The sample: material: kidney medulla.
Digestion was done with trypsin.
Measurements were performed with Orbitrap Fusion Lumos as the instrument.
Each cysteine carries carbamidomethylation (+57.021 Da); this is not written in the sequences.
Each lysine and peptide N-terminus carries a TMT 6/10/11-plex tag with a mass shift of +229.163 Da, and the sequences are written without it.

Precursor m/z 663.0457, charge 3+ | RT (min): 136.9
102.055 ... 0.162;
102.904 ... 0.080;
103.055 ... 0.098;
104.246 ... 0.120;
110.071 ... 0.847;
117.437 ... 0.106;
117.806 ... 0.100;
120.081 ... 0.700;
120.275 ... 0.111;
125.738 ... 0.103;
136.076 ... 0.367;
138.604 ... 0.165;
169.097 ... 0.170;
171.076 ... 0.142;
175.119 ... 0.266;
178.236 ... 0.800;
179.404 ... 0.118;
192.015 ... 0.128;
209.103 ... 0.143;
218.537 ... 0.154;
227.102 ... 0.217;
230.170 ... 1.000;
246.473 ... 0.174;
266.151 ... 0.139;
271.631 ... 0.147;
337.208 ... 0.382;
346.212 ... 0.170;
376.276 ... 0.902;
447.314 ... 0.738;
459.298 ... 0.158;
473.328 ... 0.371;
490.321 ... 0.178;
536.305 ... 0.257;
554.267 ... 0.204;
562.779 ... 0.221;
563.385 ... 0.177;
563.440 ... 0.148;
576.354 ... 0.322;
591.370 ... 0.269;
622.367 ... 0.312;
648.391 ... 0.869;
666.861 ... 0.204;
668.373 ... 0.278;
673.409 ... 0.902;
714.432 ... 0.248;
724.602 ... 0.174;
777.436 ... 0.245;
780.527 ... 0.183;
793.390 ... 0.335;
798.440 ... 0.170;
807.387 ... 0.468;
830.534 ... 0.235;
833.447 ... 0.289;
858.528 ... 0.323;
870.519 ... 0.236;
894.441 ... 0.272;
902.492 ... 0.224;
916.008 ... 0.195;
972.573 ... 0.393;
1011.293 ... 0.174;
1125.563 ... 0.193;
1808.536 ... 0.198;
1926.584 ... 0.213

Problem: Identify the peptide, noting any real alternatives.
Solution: FLTGPLNLNDPEAK (confident, 99%)

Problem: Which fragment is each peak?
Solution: 102.055 (imm(E)) | 120.081 (imm(F)) | 230.170 (whole tag) | 337.208 (y4++) | 376.276 (y1) | 447.314 (y2) | 490.321 (b2) | 576.354 (y3) | 591.370 (b3) | 648.391 (b4) | 673.409 (y4) | 830.534 (a6) | 858.528 (b6) | 972.573 (b7)